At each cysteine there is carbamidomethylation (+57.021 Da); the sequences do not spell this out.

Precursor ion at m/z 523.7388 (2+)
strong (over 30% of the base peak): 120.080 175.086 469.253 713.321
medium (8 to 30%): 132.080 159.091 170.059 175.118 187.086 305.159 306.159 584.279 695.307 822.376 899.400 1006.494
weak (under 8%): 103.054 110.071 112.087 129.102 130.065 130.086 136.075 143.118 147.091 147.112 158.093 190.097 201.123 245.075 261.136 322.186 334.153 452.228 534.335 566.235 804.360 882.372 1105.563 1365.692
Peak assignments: 175.118: y1 | 322.186: y2 | 469.253: y3 | 584.279: y4 | 713.321: y5 | 899.400: y6 | 334.153: b2 | 158.093: y1-17 | 305.159: y2-17 | 452.228: y3-17 | 695.307: y5-18 | 882.372: y6-17 | 306.159: a2 | 245.075: int(ED) | 112.087: imm R-17 | 120.080: imm F | 159.091: imm W
Possible peptides:
#1 FWEDFFR | 99%
Molecular formula: C53H63N11O12
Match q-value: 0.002
Observed mass: 1045.463 Da
Order not shown by the fragments: none

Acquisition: The proteins were cleaved with trypsin. Measurements were performed with Q Exactive as the instrument. Multiply charged fragments may be listed at their singly charged m/z, since the data were charge-deconvoluted.